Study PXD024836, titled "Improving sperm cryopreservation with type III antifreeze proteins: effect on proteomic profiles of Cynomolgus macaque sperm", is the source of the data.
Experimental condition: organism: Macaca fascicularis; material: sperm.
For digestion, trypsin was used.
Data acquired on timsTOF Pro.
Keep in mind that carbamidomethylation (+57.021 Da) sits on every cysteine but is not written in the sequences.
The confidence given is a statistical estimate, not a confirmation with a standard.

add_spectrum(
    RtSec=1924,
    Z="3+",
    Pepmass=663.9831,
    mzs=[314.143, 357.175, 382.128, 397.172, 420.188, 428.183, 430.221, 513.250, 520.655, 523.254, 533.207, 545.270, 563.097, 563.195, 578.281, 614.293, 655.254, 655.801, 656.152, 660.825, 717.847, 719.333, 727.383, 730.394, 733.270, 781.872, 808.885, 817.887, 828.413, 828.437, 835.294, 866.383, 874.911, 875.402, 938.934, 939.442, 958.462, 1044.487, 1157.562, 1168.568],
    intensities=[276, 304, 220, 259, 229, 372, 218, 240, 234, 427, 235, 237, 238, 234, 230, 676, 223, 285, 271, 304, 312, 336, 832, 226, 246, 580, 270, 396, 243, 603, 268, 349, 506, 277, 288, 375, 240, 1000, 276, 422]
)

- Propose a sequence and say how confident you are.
  IENAGANYLSETLTSHNR [secure, 99%]

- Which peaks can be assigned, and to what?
  314.143,int. NAGA
357.175,b3
513.250,y4
614.293,y5
660.825,y11++
717.847,y12++
727.383,y6
781.872,y14++
808.885,y15-NH3++
828.437,y7
938.934,y17++
939.442,y8-H2O
1044.487,y9
1157.562,y10

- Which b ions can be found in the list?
  b3.

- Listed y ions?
  y4, y5, y6, y7, y9, y10, y11, y12, y14 and y17.

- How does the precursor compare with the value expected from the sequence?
  Error in ppm: -13.9 (calculated m/z 663.9923).

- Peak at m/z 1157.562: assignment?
  For m/z 1157.562, the assignment is y10: the last 10 residues (LSETLTSHNR), charge 1+.